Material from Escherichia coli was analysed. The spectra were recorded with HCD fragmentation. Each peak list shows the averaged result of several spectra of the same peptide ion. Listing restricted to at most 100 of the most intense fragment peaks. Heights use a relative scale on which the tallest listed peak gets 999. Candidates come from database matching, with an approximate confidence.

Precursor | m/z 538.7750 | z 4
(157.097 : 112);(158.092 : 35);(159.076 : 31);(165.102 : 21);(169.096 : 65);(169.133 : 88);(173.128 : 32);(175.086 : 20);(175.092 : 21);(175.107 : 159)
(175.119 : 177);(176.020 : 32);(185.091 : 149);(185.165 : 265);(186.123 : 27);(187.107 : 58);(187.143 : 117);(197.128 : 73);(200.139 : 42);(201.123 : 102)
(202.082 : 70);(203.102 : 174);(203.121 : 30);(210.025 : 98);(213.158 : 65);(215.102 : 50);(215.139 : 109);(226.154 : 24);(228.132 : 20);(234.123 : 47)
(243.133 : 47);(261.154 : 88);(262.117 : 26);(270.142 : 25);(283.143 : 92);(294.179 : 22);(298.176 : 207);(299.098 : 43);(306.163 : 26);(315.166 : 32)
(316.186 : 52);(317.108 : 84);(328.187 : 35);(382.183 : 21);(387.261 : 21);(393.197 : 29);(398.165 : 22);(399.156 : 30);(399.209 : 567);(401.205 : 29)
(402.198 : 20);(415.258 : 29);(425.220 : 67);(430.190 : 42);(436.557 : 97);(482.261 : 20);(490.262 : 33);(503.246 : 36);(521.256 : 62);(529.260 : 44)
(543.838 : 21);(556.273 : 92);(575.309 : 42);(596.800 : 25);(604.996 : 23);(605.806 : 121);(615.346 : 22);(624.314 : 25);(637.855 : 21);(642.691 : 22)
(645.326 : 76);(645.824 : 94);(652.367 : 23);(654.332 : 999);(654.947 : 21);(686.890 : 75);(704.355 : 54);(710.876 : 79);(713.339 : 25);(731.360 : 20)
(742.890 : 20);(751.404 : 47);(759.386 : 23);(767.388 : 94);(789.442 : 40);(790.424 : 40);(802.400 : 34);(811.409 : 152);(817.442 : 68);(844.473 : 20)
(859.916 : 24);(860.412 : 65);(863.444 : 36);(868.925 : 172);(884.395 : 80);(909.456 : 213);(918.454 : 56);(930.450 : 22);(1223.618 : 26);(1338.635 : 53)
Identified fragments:
y1-NH3 158.092
PV-CO internal 169.133
a2 175.107
y1 175.119
b2-H2O 185.091
IV-CO internal 185.165
VD-CO internal 187.107
TI-CO internal 187.143
PV internal 197.128
b2 203.102
IV internal 213.158
VD internal 215.102
TI internal 215.139
b3-H2O 298.176
b3 316.186
IVD internal 328.187
y3-NH3 382.183
a4 387.261
y3 399.209
b4 415.258
y11+++ 436.557
y9++ 556.273
y10-H2O++ 596.800
y10++ 605.806
y11-H2O++ 645.326
y11-NH3++ 645.824
y11++ 654.332
y12++ 710.876
y13-H2O++ 759.386
b15-NH3++ 811.409
y15-H2O++ 860.412
b16-NH3++ 868.925
y7 884.395
Sequences that fit:
1. TTIVDSN[+0.9840]LPVARPSWDHSR: 0.99
Modifications: deamidation on N7; Chemical formula: C93H146N28O31; Monoisotopic mass: 2151.0709 Da; Backbone bonds with an ion: 10 of 18; Species: Escherichia coli; Order not shown by the fragments: D5-N7, A11-R12, P13-D16, H17-S18